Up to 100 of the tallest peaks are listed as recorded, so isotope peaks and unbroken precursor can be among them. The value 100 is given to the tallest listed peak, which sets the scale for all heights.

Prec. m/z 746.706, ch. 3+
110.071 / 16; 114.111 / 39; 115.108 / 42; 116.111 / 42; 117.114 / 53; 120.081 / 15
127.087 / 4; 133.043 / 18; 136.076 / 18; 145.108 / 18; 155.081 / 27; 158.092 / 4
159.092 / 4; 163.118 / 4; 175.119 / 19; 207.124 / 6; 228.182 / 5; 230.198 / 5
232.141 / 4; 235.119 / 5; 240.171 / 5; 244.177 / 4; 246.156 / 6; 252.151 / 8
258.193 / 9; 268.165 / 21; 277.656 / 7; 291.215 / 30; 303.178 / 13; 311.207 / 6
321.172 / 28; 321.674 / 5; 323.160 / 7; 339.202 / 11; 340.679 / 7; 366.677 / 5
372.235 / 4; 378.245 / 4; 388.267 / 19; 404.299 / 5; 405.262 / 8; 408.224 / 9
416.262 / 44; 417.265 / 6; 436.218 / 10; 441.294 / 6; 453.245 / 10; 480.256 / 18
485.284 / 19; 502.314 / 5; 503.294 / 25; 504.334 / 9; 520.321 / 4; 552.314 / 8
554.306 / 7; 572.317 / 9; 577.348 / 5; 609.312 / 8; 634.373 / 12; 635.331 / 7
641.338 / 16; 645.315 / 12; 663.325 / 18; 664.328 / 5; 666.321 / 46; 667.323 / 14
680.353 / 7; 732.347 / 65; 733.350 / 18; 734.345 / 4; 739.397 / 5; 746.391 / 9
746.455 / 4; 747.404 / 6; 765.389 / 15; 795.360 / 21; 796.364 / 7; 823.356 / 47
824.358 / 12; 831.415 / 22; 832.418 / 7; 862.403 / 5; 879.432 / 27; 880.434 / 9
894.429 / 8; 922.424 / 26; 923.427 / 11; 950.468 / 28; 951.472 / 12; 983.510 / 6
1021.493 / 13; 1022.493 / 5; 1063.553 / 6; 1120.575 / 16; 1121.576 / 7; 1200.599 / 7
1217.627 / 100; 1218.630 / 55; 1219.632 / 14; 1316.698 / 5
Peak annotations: [(175.119, "y1 +R"), (246.156, "y2 +A"), (480.256, "y4 +YA"), (666.321, "y6 +GE"), (765.389, "y7 +V"), (879.432, "y8 +N"), (950.468, "y9 +A"), (1063.553, "y10 +L"), (1120.575, "y11 +G"), (1217.627, "y12 +P"), (609.312, "y12 2+"), (1316.698, "y13 +V"), (232.141, "b1 +(itraq4)-S"), (303.178, "b2 +A"), (416.262, "b3 +L"), (503.294, "b4 +S"), (663.325, "b5 +C(cam)"), (823.356, "b6 +C(cam)"), (922.424, "b7 +V"), (1021.493, "b8 +V"), (158.092, "y1-NH3"), (862.403, "y8-NH3"), (1200.599, "y12-NH3"), (485.284, "b4-H2O"), (645.315, "b5-H2O"), (388.267, "a3"), (635.331, "a5"), (795.360, "a6"), (894.429, "a7"), (127.087, "int. PG-CO"), (155.081, "int. PG"), (268.165, "int. PGL"), (339.202, "int. PGLA"), (453.245, "int. PGLAN"), (552.314, "int. PGLANV"), (133.043, "Imm-C(cam)"), (136.076, "Imm-Y"), (145.108, "whole tag"), (114.111, "reporter"), (115.108, "reporter"), (116.111, "reporter"), (117.114, "reporter"), (417.265, "b3 isotope"), (664.328, "b5 isotope"), (667.323, "y6 isotope"), (796.364, "a6 isotope"), (824.358, "b6 isotope"), (880.434, "y8 isotope"), (923.427, "b7 isotope"), (951.472, "y9 isotope"), (1022.493, "b8 isotope"), (1121.576, "y11 isotope"), (1218.630, "y12 isotope"), (1219.632, "y12 2nd isotope")]
Best candidate: (itraq4)-SALSC(cam)C(cam)VVPGLANVGEYAAR (prob. 99%)
PTMs: an iTRAQ 4-plex tag on the N-terminus, carbamidomethylation on C5 and carbamidomethylation on C6; Elemental formula: C92[13C]3H156N27[15N]O30S2; Matched intensity: 70%; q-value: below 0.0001; Organism: Mus musculus; Order taken from the database: G15-E16, Y17-A18

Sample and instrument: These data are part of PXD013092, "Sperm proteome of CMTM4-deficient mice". Source species: Mus musculus. Recorded for this sample: material: sperm; itraq mix: Cmtm4 knockout and wild type. Digestion enzyme: trypsin. Note that the instrument was Q Exactive.